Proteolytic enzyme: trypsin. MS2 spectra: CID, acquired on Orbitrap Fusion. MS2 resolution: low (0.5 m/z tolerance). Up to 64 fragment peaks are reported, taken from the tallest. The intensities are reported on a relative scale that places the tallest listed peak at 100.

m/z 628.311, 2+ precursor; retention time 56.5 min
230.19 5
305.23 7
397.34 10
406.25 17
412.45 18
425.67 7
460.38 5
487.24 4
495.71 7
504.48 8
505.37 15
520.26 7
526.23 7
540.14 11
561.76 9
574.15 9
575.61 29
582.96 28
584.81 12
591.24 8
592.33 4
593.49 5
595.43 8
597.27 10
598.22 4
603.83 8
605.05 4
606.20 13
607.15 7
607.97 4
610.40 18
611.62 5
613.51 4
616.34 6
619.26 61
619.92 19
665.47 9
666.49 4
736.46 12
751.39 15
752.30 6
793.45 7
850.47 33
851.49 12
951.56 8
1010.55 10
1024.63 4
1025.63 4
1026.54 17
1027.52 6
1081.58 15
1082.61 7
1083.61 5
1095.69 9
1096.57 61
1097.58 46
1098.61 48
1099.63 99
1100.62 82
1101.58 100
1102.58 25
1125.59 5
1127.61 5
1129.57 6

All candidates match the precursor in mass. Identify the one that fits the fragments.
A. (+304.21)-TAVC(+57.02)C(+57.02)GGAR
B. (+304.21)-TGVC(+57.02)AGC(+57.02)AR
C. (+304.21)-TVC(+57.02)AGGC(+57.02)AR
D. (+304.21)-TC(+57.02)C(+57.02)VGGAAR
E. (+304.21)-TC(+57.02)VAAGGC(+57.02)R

C ((+304.21)-TVC(+57.02)AGGC(+57.02)AR).

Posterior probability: 99%
Identified fragments: parent-H2O++ (619.26) | y(8)+ (850.47) | y(3)+ or b(1)+ (406.25) | y(7)+ (751.39) | b(2)+ (505.37) | b(8)+ (1081.58) | y(8)+ iso1 (851.49) | b(4)+ (736.46) | b(7)+ (1010.55) | b(3)+ (665.47) | y(6)+ (591.24) | b(5)+ (793.45) | b(8)+ iso1 (1082.61) | y(5)+ (520.26) | y(7)+ iso1 (752.30) | y(6)+ iso1 (592.33) | b(3)+ iso1 (666.49)